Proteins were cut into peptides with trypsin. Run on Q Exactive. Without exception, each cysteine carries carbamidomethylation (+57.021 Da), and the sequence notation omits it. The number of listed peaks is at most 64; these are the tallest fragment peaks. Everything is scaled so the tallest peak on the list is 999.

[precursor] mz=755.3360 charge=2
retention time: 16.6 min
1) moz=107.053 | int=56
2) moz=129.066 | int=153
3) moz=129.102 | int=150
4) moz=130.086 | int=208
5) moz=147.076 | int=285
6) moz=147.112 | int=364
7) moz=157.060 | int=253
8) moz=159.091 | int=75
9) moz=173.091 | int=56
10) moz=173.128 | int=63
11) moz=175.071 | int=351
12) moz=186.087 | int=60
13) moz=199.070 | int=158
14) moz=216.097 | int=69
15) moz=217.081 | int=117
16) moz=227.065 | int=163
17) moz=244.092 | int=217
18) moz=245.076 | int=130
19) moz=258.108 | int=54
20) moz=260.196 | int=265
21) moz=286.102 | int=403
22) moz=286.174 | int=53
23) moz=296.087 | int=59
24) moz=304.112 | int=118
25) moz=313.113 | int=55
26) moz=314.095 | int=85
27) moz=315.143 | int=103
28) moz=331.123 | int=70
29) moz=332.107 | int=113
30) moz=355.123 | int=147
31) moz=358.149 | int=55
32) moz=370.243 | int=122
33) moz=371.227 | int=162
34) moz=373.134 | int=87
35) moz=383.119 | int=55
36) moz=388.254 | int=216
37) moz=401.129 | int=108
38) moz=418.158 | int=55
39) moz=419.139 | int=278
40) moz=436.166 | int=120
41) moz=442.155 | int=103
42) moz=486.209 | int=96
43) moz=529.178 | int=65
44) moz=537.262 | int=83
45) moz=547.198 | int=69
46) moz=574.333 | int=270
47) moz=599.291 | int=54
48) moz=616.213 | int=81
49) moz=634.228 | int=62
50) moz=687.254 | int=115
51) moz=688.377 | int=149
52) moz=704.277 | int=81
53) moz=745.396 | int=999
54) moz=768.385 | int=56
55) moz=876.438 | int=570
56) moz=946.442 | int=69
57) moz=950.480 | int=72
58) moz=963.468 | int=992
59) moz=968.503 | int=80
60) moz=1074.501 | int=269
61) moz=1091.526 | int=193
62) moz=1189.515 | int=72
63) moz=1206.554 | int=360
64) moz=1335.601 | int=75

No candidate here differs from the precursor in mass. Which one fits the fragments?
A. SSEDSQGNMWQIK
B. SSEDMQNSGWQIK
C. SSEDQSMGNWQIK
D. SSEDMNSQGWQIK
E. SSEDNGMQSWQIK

C: SSEDQSMGNWQIK. How many b and y ions does each candidate match? 12 for A, 10 for B, 16 for C, 10 for D and 10 for E.

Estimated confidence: 99%
Labelled peaks:
- y1-H2O, 129.102
- y1-NH3, 130.086
- a2, 147.076
- y1, 147.112
- b2-H2O, 157.060
- imm(W), 159.091
- b2, 175.071
- internal SE-H2O, 199.070
- internal QS, 216.097
- internal SE, 217.081
- internal ED-H2O, 227.065
- internal DQ, 244.092
- internal ED, 245.076
- y2, 260.196
- b3-H2O, 286.102
- b3, 304.112
- internal DQS-H2O, 313.113
- internal SED-H2O, 314.095
- internal WQ, 315.143
- internal DQS, 331.123
- internal SED, 332.107
- internal EDQ-H2O, 355.123
- internal GNW, 358.149
- y3-H2O, 370.243
- y3-NH3, 371.227
- internal EDQ, 373.134
- y3, 388.254
- b4-H2O, 401.129
- b4, 419.139
- internal GNWQ, 486.209
- y9-H2O++, 537.262
- b5, 547.198
- y4, 574.333
- b6-H2O, 616.213
- b6, 634.228
- y5, 688.377
- y6, 745.396
- y7, 876.438
- y8-NH3, 946.442
- y8, 963.468
- y9-NH3, 1074.501
- y9, 1091.526
- y10, 1206.554
- y11, 1335.601